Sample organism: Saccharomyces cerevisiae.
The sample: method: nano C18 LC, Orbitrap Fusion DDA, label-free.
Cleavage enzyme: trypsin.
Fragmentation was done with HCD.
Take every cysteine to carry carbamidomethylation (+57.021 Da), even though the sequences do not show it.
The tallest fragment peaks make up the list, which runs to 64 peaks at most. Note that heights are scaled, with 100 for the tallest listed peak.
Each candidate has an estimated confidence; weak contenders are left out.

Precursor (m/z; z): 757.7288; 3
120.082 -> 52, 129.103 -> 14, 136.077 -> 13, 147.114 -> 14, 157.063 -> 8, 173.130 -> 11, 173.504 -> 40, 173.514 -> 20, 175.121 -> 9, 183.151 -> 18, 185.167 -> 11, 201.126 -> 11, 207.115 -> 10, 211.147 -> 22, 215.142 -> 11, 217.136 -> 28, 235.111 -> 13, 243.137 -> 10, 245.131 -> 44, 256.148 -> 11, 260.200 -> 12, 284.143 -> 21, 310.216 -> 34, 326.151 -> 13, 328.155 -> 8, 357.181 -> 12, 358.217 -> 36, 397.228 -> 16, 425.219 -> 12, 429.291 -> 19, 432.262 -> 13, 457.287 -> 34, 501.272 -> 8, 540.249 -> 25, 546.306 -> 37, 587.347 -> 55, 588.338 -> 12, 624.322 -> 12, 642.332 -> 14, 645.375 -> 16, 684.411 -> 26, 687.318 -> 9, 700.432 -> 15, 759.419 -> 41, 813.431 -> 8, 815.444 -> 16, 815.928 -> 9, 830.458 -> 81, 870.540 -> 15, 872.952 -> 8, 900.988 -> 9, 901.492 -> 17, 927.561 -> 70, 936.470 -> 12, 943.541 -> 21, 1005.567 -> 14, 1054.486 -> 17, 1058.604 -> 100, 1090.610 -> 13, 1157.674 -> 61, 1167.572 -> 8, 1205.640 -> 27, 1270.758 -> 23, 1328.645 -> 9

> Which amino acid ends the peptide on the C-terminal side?
That is arginine (R).

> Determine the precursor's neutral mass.
It is 2270.165 Da, since (m/z − 1.00728) × 3 gives that value.

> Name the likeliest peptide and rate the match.
SSAPWLPNNVDFIANVNGISR
Probability correct: 99%
Lower-ranked matches: -

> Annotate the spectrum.
175.121 (y1), 432.262 (y4), 546.306 (y5), 645.375 (y6), 759.419 (y7), 830.458 (y8), 943.541 (y9), 1090.610 (y10), 1205.640 (y11), 642.332 (b6), 1328.645 (b12), 813.431 (y8-NH3), 157.063 (b2-H2O), 624.322 (b6-H2O), 326.151 (int(PNN)), 397.228 (int(PWL)), 425.219 (int(PNNV)), 540.249 (int(PNNVD)), 687.318 (int(PNNVDF)), 120.082 (Imm-F)

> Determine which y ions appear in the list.
y1, y4, y5, y6, y7, y8, y9, y10 and y11.

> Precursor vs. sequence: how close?
m/z calculated: 757.7221. Resulting error: +8.9 ppm.